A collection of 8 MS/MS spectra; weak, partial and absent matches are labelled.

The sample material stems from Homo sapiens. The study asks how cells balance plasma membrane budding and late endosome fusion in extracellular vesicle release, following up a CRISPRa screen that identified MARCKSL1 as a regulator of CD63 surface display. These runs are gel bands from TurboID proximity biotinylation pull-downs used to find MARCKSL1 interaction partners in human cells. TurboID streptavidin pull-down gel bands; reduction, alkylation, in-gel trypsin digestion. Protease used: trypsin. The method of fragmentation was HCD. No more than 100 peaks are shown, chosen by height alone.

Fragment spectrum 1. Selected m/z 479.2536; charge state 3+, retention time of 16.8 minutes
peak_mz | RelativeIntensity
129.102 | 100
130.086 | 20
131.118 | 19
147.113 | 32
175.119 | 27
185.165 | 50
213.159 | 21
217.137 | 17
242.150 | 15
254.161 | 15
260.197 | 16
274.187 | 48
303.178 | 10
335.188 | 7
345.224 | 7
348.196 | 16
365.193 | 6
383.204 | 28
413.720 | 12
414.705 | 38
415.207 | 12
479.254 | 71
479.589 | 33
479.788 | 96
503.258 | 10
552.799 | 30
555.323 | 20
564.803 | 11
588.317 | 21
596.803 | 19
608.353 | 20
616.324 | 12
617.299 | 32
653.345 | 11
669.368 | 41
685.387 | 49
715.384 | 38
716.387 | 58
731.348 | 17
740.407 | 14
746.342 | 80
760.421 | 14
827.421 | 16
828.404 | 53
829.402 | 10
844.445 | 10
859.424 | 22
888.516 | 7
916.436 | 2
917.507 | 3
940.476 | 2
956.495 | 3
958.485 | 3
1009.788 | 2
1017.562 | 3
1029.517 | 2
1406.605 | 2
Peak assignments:
175.119	y1
616.324	y3
731.348	y4
828.404	y5
414.705	y5^2
956.495	y6
254.161	b2
383.204	b3
608.353	b5
365.193	b3-H2O
479.254	precursor^3
415.207	y5^2+i
479.589	precursor^3+i
829.402	y5+i
Putative peptide: RPEPKPDK(+226.08)SR (good, 85%)

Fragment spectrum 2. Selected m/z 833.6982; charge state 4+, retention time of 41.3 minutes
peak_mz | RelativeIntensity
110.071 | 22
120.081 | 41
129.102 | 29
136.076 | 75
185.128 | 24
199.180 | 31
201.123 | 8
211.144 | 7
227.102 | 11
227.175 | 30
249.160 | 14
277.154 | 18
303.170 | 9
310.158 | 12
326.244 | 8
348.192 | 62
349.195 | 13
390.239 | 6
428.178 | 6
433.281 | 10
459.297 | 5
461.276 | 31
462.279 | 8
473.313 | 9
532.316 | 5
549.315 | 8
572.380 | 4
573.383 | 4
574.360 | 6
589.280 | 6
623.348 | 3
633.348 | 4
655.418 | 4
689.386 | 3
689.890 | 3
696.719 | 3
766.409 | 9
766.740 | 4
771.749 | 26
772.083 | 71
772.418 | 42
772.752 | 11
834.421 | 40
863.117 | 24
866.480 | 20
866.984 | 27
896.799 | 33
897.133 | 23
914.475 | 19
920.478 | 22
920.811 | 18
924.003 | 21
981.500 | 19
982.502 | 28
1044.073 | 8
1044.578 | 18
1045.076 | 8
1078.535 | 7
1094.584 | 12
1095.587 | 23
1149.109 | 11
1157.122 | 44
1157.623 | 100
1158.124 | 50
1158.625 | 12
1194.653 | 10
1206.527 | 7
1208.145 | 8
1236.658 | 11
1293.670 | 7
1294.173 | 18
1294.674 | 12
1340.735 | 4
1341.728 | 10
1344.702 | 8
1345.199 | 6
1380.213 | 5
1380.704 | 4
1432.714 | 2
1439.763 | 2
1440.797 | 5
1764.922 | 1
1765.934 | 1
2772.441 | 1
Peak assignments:
549.315	y4
689.386	y11^2
866.480	y14^2
924.003	y15^2
1044.578	y17^2
696.719	y17^3
1157.623	y19^2
772.083	y19^3
1208.145	y20^2
1236.658	y21^2
1293.670	y22^2
185.128	b2
348.192	b3
461.276	b4
574.360	b5
1149.109	y19-NH3^2
433.281	a4
199.180	internal LI-CO
201.123	internal LS
211.144	internal PI
227.102	internal PE
227.175	internal LI
249.160	internal LY-CO
277.154	internal LY
390.239	internal LYL
120.081	immonium F
136.076	immonium Y
349.195	b3+i
462.279	b4+i
689.890	y11^2+i
772.418	y19^3+i
772.752	y19^3+2i
866.984	y14^2+i
1045.076	y17^2+i
1158.124	y19^2+i
1158.625	y19^2+2i
1294.173	y22^2+i
1294.674	y22^2+2i
Putative peptide: ALYLIATNGTPELQN(+0.98)PEKLSPIFRDFLNR (fair, 80%)

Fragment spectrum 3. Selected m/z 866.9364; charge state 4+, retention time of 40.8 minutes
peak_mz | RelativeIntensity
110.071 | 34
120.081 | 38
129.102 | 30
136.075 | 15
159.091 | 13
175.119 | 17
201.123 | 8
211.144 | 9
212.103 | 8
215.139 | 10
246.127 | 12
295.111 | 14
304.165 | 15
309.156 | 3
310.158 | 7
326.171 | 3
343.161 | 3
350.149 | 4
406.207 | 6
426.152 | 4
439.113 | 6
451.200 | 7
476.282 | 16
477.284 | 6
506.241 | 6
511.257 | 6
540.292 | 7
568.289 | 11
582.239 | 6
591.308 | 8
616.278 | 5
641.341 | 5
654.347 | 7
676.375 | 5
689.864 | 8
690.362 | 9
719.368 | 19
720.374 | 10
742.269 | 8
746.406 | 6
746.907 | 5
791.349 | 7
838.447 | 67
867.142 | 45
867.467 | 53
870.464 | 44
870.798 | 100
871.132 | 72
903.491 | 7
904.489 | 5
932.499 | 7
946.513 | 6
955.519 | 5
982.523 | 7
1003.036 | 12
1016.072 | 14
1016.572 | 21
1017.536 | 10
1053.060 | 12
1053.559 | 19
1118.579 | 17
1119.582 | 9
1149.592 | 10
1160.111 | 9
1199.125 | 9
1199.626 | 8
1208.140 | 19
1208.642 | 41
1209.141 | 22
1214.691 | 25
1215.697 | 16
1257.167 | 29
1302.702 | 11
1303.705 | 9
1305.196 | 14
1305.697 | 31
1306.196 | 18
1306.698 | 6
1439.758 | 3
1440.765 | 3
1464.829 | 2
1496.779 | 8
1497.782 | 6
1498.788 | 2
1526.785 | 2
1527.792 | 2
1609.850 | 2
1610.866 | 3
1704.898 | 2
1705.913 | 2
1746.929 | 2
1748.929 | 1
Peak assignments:
175.119	y1
476.282	y4
591.308	y5
719.368	y6
903.491	y8
1017.536	y9
1118.579	y10
1302.702	y12
1439.758	y13
1496.779	y14
1609.850	y15
1746.929	y16
1053.060	y20^2
1208.140	y23^2
1305.196	y25^2
870.464	y25^3
304.165	b3
451.200	b4
582.239	b5
742.269	b6
1199.125	y23-H2O^2
129.102	a2
309.156	internal PPN
406.207	internal PPPN
426.152	internal FM(+15.99)M
439.113	internal M(+15.99)MC(+57.02)
110.071	immonium H
120.081	immonium F
477.284	y4+i
720.374	y6+i
870.798	y25^3+i
871.132	y25^3+2i
904.489	y8+i
1053.559	y20^2+i
1119.582	y10+i
1199.626	y23-H2O^2+i
1208.642	y23^2+i
1209.141	y23^2+2i
1303.705	y12+i
1305.697	y25^2+i
1306.196	y25^2+2i
1306.698	y25^2+3i
1440.765	y13+i
1497.782	y14+i
1498.788	y14+2i
1610.866	y15+i
Putative peptide: GVFM(+15.99)MC(+57.02)IPPPNVTGSLHLGHALTNAIQDSLTR as its M+1 isotope (fair, 65%); alternatively GVFM(+15.99)MC(+57.02)IPPPN(+0.98)VTGSLHLGHALTNAIQDSLTR (speculative, 20%)

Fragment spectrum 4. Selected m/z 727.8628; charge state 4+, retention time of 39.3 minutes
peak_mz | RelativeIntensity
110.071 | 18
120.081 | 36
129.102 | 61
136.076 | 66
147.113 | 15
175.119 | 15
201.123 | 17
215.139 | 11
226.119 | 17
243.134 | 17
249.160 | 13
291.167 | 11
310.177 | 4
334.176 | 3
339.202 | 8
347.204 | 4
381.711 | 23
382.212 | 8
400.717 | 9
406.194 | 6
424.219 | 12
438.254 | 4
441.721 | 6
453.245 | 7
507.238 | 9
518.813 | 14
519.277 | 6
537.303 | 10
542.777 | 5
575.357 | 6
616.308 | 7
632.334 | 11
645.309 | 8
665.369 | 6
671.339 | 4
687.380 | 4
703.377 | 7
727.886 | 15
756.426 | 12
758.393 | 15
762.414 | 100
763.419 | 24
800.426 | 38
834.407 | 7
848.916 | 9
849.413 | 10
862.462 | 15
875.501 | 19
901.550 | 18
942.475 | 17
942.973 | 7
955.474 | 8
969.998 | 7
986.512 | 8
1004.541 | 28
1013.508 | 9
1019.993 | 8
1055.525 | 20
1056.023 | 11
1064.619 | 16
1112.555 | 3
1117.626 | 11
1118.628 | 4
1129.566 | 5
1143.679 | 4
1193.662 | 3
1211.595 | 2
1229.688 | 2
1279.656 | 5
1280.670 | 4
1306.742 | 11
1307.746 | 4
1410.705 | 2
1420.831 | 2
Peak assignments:
147.113	y1
291.167	y3
406.194	y4
519.277	y5
1279.656	y11
1410.705	y12
848.916	y15^2
632.334	y17^3
1013.508	y18^2
441.721	b8^2
507.238	b9^2
1112.555	b10
1211.595	b11
129.102	y1-H2O
110.071	immonium H
120.081	immonium F
849.413	y15^2+i
1280.670	y11+i
Putative peptide: ASEDLKTHMVVANTMEDFQKILDSGK as its M+1 isotope (good, 90%)

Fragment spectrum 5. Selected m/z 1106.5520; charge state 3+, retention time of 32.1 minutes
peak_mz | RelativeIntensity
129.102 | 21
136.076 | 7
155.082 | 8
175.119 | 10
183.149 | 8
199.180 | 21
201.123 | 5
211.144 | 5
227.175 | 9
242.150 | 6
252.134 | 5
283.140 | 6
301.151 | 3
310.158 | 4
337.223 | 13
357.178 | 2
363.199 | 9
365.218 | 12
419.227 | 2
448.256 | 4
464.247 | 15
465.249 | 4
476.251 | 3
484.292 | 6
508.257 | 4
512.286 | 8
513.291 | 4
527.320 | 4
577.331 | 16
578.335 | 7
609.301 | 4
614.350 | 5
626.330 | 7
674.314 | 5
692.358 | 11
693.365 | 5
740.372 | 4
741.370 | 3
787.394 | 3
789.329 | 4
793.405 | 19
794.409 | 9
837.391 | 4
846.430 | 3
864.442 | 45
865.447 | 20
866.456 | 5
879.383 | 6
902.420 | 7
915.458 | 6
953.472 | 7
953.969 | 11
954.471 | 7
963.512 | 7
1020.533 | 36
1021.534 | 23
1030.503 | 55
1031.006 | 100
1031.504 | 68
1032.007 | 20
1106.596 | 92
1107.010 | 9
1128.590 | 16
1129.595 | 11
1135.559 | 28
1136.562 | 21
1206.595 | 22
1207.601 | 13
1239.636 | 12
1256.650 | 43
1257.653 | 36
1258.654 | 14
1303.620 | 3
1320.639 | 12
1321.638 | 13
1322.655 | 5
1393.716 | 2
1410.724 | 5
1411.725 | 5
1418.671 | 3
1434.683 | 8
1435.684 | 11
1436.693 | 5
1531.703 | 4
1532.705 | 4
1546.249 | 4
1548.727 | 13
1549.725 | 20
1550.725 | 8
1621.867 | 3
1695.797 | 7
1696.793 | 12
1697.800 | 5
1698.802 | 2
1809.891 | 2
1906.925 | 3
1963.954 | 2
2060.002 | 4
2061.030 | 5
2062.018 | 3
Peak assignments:
175.119	y1
363.199	y3
464.247	y4
577.331	y5
692.358	y6
793.405	y7
864.442	y8
963.512	y9
1020.533	y10
1135.559	y11
1206.595	y12
1320.639	y13
1434.683	y14
1548.727	y15
1695.797	y16
953.472	y18^2
2060.002	y20
1030.503	y20^2
227.175	b2
527.320	b5
614.350	b6
508.257	b10^2
1128.590	b11
1256.650	b12
1410.724	b14
846.430	y8-H2O
1303.620	y13-NH3
1531.703	y15-NH3
199.180	a2
155.082	internal PG
183.149	internal PL-CO
211.144	internal PL
242.150	internal IQ
252.134	internal PGP
283.140	internal QPG
301.151	internal N(+0.98)GK
357.178	internal QDI
365.218	internal PGPL
512.286	internal PGPLF
626.330	internal PGPLFN
465.249	y4+i
513.291	internal PGPLF+i
578.335	y5+i
693.365	y6+i
794.409	y7+i
865.447	y8+i
866.456	y8+2i
953.969	y18^2+i
954.471	y18^2+2i
1021.534	y10+i
1031.006	y20^2+i
1031.504	y20^2+2i
1032.007	y20^2+3i
1129.595	b11+i
1136.562	y11+i
1207.601	y12+i
1257.653	b12+i
1258.654	b12+2i
1321.638	y13+i
1411.725	b14+i
1435.684	y14+i
1436.693	y14+2i
1532.705	y15-NH3+i
1549.725	y15+i
1550.725	y15+2i
1696.793	y16+i
1697.800	y16+2i
1698.802	y16+3i
Putative peptide: IIN(+0.98)GKSGTQDIQPGPLFNNNADGVATDITSTR as its M+2 isotope (good, 90%)

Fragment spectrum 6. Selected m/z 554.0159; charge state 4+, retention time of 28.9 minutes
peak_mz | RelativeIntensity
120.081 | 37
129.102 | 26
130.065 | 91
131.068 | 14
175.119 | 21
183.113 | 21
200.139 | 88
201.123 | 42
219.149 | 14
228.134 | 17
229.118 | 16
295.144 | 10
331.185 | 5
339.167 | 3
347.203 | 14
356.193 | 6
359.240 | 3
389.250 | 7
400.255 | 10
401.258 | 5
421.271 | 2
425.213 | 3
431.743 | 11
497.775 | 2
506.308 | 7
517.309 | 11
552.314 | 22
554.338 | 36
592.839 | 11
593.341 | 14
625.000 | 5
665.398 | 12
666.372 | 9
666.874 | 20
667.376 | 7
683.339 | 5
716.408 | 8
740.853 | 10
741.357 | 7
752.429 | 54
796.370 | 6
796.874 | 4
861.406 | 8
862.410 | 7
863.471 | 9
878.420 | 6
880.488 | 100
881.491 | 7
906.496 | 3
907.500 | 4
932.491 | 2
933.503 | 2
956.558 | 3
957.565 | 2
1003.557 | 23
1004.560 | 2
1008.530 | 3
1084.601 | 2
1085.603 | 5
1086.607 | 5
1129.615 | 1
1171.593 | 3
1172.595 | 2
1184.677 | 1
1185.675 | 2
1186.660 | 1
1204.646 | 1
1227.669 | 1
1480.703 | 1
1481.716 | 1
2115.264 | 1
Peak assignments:
175.119	y1
359.240	y3
506.308	y4
1008.530	y8
1171.593	y9
683.339	y11^2
1480.703	y12
740.853	y12^2
878.420	y14^2
229.118	b2
796.370	y13-NH3^2
201.123	a2
120.081	immonium F
741.357	y12^2+i
796.874	y13-NH3^2+i
1172.595	y9+i
1481.716	y12+i
Putative peptide: VETQFQN(+0.98)GHYDKC(+57.02)VFALR (good, 85%)

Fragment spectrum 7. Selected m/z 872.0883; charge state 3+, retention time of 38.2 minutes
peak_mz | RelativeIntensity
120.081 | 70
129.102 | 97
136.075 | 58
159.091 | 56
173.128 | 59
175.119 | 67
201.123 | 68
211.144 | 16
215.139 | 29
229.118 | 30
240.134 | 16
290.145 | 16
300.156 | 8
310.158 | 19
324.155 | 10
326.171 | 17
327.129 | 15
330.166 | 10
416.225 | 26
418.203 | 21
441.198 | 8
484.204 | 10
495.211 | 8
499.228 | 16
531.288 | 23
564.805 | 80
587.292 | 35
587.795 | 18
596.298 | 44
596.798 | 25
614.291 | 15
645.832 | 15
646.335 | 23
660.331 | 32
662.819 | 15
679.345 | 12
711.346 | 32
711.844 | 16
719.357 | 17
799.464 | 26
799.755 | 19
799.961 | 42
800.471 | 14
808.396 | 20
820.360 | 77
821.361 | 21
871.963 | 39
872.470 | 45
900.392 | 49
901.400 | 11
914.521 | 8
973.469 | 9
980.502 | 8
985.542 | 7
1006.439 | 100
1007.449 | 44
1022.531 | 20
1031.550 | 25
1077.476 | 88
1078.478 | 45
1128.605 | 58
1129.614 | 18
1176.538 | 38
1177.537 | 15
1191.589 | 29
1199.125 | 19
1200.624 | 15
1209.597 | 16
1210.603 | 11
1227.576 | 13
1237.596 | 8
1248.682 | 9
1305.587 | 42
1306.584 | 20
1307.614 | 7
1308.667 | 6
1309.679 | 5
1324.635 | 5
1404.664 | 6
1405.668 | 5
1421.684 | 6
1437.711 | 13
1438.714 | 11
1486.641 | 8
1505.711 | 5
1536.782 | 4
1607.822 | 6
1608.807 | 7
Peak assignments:
175.119	y1
290.145	y2
418.203	y3
531.288	y4
660.331	y5
820.360	y6
1006.439	y7
1077.476	y8
1176.538	y9
1305.587	y10
1404.664	y11
1505.711	y12
201.123	b2
1209.597	b11
1308.667	b12
1437.711	b13
719.357	b13^2
1536.782	b14
1607.822	b15
495.211	y7-NH3^2
1191.589	b11-H2O
596.298	b11-H2O^2
645.832	b12-H2O^2
173.128	a2
229.118	internal LD
300.156	internal EVA
330.166	internal LDT
136.075	immonium Y
159.091	immonium W
596.798	b11-H2O^2+i
646.335	b12-H2O^2+i
821.361	y6+i
1007.449	y7+i
1078.478	y8+i
1177.537	y9+i
1210.603	b11+i
1306.584	y10+i
1309.679	b12+i
1405.668	y11+i
1438.714	b13+i
Putative peptide: TVYKGLDTETTVEVAWC(+57.02)ELQDR as its M+1 isotope (firm, 99%)

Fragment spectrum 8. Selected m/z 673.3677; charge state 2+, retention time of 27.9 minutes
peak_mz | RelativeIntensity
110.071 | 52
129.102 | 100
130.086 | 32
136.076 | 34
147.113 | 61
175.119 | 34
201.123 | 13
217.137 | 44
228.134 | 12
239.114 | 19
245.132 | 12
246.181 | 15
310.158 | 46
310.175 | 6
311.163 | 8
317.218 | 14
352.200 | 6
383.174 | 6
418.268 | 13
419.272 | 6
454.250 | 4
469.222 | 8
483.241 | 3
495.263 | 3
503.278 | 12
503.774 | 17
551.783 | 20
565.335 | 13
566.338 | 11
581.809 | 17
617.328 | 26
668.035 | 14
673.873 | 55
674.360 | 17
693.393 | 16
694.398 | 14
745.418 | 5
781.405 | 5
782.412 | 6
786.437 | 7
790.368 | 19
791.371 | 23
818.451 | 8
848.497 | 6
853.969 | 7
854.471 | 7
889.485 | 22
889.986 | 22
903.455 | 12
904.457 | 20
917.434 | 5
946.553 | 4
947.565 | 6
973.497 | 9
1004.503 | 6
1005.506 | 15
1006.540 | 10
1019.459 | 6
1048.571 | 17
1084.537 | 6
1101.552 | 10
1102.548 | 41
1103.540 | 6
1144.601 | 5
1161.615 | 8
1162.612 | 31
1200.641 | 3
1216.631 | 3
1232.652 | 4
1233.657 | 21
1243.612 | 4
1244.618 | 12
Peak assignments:
147.113	y1
246.181	y2
317.218	y3
418.268	y4
565.335	y5
693.393	y6
1161.615	y8
1232.652	y9
781.405	b5
129.102	y1-H2O
130.086	y1-NH3
419.272	y4+i
694.398	y6+i
Putative peptide: IANK(+226.08)QFTAVK (good, 90%)